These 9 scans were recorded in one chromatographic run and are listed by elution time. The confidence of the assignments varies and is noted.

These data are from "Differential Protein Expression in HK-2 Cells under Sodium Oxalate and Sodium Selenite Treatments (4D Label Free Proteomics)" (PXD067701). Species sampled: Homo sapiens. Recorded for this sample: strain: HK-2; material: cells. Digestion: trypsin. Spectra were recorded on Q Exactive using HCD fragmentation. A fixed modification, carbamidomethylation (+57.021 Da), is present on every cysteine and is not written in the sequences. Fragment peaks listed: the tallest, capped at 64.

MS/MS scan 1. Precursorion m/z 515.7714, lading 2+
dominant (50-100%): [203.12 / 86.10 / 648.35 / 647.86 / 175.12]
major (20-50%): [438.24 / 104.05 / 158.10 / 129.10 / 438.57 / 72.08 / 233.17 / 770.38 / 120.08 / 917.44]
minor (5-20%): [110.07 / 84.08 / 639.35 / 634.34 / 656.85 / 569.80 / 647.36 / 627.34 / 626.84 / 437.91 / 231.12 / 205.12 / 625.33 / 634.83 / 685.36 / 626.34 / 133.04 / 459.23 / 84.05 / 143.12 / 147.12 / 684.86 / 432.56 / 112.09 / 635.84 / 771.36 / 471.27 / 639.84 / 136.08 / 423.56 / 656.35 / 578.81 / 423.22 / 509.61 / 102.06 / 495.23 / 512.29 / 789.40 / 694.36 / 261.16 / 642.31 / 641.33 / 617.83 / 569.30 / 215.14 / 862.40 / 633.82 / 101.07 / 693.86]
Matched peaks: {"imm(L/I)": 86.10, "y1-H2O": 129.10, "a2": 233.17, "b7": 770.38, "imm(F)": 120.08, "y8": 917.44, "imm(K-NH3)": 84.08, "y8²⁺": 459.23, "imm(E-H2O)": 84.05, "y1": 147.12, "imm(E)": 102.06, "b2": 261.16, "b6": 641.33}
Suggested sequence: LFAPDPENK [90%]
Chemical formula: C47H71N11O15
Precursor mass error: +14.7 ppm
Explained intensity: 26%
Backbone bonds with an ion: 5 of 8
Protein match: Intermembrane lipid transfer protein VPS13B (VPS13B, Q7Z7G8)
Order not fixed by the main ion series: A3-P6

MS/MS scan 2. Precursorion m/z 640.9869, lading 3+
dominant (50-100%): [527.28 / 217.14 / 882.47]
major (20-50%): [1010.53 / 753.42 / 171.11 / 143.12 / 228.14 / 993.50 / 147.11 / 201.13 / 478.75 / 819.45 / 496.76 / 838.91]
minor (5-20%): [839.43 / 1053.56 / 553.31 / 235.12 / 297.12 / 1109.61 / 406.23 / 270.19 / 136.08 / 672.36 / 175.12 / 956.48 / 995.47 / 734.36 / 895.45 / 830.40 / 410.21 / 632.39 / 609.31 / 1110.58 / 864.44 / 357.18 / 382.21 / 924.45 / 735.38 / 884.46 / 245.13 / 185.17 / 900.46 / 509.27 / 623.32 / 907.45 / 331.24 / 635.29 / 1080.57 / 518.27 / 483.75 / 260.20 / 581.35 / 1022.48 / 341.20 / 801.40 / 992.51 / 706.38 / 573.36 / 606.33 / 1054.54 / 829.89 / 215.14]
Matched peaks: {"a2": 217.14, "y1": 147.11, "y14²⁺": 838.91, "y15²⁺": 895.45, "y14-NH3²⁺": 830.40, "b2": 245.13, "y3": 331.24, "y9": 1080.57, "y2": 260.20, "y5": 573.36, "y14-H2O²⁺": 829.89}
Suggested sequence: MIEENSHCTFVIEALK [90%]
Chemical formula: C83H133N21O27S2
Precursor mass error: +13.9 ppm
Explained intensity: 17%
Backbone bonds with an ion: 7 of 15
Protein match: DNA-directed RNA polymerase I subunit RPA49 (POLR1E, Q9GZS1)
Order not fixed by the main ion series: E3-H7, C8-V11, I12-E13

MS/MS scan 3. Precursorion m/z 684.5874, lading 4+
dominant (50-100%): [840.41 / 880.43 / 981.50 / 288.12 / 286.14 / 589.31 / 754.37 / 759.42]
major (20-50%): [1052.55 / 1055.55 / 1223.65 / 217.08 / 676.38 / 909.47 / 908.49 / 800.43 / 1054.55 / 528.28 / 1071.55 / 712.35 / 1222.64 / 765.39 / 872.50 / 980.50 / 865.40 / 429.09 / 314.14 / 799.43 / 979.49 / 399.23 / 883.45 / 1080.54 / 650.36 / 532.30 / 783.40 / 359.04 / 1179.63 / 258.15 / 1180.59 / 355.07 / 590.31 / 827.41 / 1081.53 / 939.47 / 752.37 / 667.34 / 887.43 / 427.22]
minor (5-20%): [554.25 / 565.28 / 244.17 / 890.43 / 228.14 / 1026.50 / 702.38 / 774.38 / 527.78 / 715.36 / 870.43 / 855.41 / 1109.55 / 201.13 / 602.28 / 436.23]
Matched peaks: {"y7": 840.41, "y5": 712.35, "y8": 939.47, "b10-NH3²⁺": 554.25, "y4": 565.28, "y9": 1026.50, "y15²⁺": 870.43, "b15²⁺": 855.41, "y3": 436.23}
Suggested sequence: GDHSHLFDSKDPPIYSVGAFENFR [90%]
Chemical formula: C124H175N33O38
Precursor mass error: +15.7 ppm
Explained intensity: 13%
Backbone bonds with an ion: 7 of 23
Protein match: RNA-binding protein 12B (RBM12B, Q8IXT5)
Order not fixed by the main ion series: G1-S9, K10-Y15, G18-A19, N22-R24

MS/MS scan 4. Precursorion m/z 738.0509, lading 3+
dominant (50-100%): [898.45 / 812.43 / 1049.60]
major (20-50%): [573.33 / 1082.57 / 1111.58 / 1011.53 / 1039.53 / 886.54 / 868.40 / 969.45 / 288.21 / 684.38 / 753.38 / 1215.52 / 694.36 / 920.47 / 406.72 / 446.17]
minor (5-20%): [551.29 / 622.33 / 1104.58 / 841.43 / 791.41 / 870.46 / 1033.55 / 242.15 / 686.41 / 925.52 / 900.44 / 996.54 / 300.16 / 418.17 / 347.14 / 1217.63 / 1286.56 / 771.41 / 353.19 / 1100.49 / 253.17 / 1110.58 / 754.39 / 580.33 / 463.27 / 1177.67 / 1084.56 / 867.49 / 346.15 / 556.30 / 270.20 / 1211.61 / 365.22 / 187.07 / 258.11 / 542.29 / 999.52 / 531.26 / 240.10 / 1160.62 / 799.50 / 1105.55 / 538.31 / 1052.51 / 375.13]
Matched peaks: {"b15²⁺": 898.45, "y2": 288.21, "b10-NH3": 1211.61, "b2": 258.11, "b2-H2O": 240.10}
Suggested sequence: QEMDLLLQEKMAHVEELR [40%] / QELMQVHGEKRTAEAELSR [10%]

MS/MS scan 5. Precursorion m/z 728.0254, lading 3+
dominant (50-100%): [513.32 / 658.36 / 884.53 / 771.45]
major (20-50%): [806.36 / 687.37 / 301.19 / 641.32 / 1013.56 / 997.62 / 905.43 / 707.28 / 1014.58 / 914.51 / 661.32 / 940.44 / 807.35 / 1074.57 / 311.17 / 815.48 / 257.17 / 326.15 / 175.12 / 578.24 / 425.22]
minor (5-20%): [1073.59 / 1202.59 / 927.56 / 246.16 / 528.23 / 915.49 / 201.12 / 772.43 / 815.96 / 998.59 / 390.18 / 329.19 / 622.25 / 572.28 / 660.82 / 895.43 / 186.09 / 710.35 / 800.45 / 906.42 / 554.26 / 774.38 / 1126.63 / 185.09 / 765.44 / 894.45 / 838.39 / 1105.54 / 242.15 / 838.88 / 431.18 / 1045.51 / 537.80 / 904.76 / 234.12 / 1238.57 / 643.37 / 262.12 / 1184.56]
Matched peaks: {"y7": 806.36, "y8": 905.43, "y6": 707.28, "y1": 175.12, "y5": 578.24, "y11": 1202.59, "b3": 390.18, "b7-H2O": 774.38, "y10": 1105.54, "a2": 234.12, "b2": 262.12}
Suggested sequence: NFQMASITSPSLVVECGGER [90%]
Chemical formula: C91H148N26O32S2
Precursor mass error: +16.0 ppm
Explained intensity: 16%
Backbone bonds with an ion: 9 of 19
Protein match: Myoferlin (MYOF, Q9NZM1)
Order not fixed by the main ion series: N1-F2, M4-S9, S11-L12, C16-E19

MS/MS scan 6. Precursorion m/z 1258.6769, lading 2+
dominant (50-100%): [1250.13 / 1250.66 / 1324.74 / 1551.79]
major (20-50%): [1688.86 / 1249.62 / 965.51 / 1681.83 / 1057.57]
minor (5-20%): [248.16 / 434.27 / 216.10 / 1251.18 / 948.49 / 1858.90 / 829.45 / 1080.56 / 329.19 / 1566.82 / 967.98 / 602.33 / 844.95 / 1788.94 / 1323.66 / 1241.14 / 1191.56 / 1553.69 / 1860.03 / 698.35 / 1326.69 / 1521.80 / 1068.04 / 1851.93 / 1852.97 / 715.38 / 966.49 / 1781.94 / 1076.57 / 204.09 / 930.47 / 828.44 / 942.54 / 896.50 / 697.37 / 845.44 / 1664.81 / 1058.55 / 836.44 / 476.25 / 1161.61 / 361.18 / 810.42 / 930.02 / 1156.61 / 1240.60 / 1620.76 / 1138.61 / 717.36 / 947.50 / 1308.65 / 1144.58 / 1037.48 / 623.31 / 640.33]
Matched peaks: {"prec-NH3²⁺": 1250.13, "y14": 1551.79, "y15": 1688.86, "b9": 965.51, "y2": 248.16, "y4": 434.27, "b9-NH3": 948.49, "y20²⁺": 1080.56, "a3": 329.19, "y15²⁺": 844.95, "b7-NH3": 698.35, "b17-NH3": 1851.93, "b8": 828.44, "y8": 896.50, "y15-NH3²⁺": 836.44, "b11": 1161.61, "b8-H2O": 810.42, "b9-H2O": 947.50, "b11-NH3": 1144.58, "b6-H2O": 640.33}
Suggested sequence: QLDSTIGIHPVCAEVFTTLSVTK [90%]
Chemical formula: C111H182N28O36S
Precursor mass error: +15.9 ppm
Explained intensity: 39%
Backbone bonds with an ion: 7 of 22
Protein match: Thioredoxin reductase 1, cytoplasmic (TXNRD1, Q16881)
Order not fixed by the main ion series: Q1-D3, S4-I8, P10-V11, C12-V15, F16-L19, S20-V21, T22-K23

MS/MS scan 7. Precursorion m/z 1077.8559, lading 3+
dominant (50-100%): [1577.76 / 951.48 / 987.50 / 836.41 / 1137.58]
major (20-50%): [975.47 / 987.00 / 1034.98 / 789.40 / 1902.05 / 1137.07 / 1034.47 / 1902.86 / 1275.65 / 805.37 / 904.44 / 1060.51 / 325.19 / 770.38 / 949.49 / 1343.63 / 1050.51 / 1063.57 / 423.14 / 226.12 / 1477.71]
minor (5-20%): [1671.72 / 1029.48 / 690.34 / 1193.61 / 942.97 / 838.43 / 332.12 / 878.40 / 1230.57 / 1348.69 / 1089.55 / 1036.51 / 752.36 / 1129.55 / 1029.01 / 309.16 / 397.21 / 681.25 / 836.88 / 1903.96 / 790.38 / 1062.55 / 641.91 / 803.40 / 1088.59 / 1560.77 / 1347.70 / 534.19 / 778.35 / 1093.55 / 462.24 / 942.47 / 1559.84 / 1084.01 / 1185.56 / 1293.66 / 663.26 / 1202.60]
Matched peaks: {"y9": 975.47, "y7": 805.37, "y8": 904.44, "y6": 690.34, "y21²⁺": 1185.56, "y11": 1202.60}
Suggested sequence: GSTPSMSTITHSAHMDIFQNLAVDLDTEGR [90%]
Chemical formula: C135H215N39O49S2
Precursor mass error: +15.0 ppm
Explained intensity: 9%
Backbone bonds with an ion: 6 of 29
Protein match: CCR4-NOT transcription complex subunit 1 (CNOT1, A5YKK6)
Order not fixed by the main ion series: G1-I9, T10-Q19, N20-L21, L25-R30

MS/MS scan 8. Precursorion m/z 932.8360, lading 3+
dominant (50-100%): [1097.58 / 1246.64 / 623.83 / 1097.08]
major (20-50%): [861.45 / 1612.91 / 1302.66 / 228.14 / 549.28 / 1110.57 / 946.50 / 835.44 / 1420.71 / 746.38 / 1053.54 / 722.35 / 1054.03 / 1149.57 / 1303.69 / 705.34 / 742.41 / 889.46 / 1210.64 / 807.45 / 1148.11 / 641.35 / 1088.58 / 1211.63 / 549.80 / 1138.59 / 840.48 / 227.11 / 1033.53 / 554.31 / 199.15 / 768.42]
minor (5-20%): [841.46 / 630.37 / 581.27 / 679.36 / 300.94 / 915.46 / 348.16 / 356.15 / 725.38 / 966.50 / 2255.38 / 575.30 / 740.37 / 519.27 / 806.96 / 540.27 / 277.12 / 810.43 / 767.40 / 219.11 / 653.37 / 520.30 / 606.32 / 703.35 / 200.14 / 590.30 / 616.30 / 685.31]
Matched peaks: {"y20²⁺+i": 1097.58, "y20²⁺": 1097.08, "y14": 1612.91, "b24-H2O²⁺": 1302.66, "b2": 228.14, "y7-H2O": 835.44, "b14²⁺": 746.38, "y6-H2O": 722.35, "y20-NH3²⁺": 1088.58, "y22²⁺": 1211.63, "y21-H2O²⁺": 1138.59, "y4": 554.31, "y6": 740.37, "y14²⁺": 806.96, "y11²⁺": 653.37}
Suggested sequence: LNFQTPGMASHPPIPILELADHIER [90%]
Chemical formula: C126H198N34O36S
Precursor mass error: +15.5 ppm
Explained intensity: 30%
Backbone bonds with an ion: 7 of 24
Protein match: Receptor-type tyrosine-protein phosphatase delta (PTPRD, P23468)
Order not fixed by the main ion series: L1-N2, Q4-T5, P6-H11, P12-I14, P15-L19, A20-D21, H22-R25

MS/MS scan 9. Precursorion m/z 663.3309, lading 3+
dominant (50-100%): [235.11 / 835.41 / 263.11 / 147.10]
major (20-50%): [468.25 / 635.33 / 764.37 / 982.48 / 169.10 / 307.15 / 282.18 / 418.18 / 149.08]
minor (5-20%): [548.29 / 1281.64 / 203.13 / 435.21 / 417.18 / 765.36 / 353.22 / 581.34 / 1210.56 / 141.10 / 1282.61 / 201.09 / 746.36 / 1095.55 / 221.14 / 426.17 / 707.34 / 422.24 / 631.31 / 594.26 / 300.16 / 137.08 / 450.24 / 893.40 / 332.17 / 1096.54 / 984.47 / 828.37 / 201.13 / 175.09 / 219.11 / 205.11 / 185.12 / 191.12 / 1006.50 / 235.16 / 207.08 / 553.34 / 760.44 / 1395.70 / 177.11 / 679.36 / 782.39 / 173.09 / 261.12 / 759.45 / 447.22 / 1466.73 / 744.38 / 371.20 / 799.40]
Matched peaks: {"a2": 235.11, "y7": 835.41, "b2": 263.11, "internal-PAIAD": 468.25, "y5": 635.33, "y6": 764.37, "y8": 982.48, "internal-PA": 169.10, "y2": 307.15, "internal-PAI": 282.18, "y3-NH3": 418.18, "y4": 548.29, "y11": 1281.64, "y3": 435.21, "internal-PAIA": 353.22, "internal-PAIADL": 581.34, "y10": 1210.56, "internal-PA-CO": 141.10, "internal-AE": 201.09, "y6-H2O": 746.36, "y9": 1095.55, "b3": 426.17, "b6": 707.34, "b5": 594.26, "internal-IAD": 300.16, "b8": 893.40, "internal-SL": 201.13, "internal-FA": 219.11, "b9": 1006.50, "internal-AE-CO": 173.09, "internal-AIAD": 371.20}
Suggested sequence: DFYPAIADLFAESLQCK [99%]
Chemical formula: C91H134N20O28S
Precursor mass error: +15.7 ppm
Explained intensity: 70%
Backbone bonds with an ion: 13 of 16
Protein match: Endoplasmic reticulum protein SC65 (P3H4, Q92791)
Order not fixed by the main ion series: D1-F2, P4-A5, C16-K17